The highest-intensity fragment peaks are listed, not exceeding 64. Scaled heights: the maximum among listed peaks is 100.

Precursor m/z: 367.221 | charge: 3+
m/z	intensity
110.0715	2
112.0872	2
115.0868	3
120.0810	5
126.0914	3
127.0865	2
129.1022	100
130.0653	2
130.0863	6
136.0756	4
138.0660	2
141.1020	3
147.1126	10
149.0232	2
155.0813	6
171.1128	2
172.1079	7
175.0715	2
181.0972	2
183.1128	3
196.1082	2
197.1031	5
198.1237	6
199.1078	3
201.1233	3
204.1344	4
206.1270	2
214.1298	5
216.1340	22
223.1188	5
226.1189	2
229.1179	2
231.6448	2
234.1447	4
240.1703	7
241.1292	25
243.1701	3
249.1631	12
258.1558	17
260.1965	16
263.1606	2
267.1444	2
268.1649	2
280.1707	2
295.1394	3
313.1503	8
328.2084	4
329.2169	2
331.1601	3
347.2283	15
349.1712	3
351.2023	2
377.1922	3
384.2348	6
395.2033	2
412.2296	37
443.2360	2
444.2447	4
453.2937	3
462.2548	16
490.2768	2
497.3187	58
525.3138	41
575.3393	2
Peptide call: TRPGLIDSKL
ID confidence: firm, 99%
Modifications: none; Explained intensity: 50%; Cleavages seen: 6 of 9; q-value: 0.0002; Source protein: Lon protease homolog 2, peroxisomal (Lonp2, Q9DBN5); Residues: 843-852; Protein's organism: Mus musculus; Precursor neutral mass: 1098.641 Da
Fragment ions: 260.1965 = y2; 347.2283 = y3; 462.2548 = y4; 575.3393 = y5; 258.1558 = b2; 412.2296 = b4; 525.3138 = b5; 263.1606 = b5²⁺; 243.1701 = y2-NH3; 329.2169 = y3-H2O; 444.2447 = y4-H2O; 223.1188 = y4-NH3²⁺; 241.1292 = b2-NH3; 395.2033 = b4-NH3; 384.2348 = a4; 497.3187 = a5; 268.1649 = PGL internal; 313.1503 = DSK-H2O internal; 331.1601 = DSK internal; 112.0872 = R-NH3 immonium

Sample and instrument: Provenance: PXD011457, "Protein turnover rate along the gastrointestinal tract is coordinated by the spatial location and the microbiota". Origin (species): Mus musculus. Sample details: fraction: SAX fraction pH 11. Proteolysis was carried out with trypsin. The fragmentation method was HCD.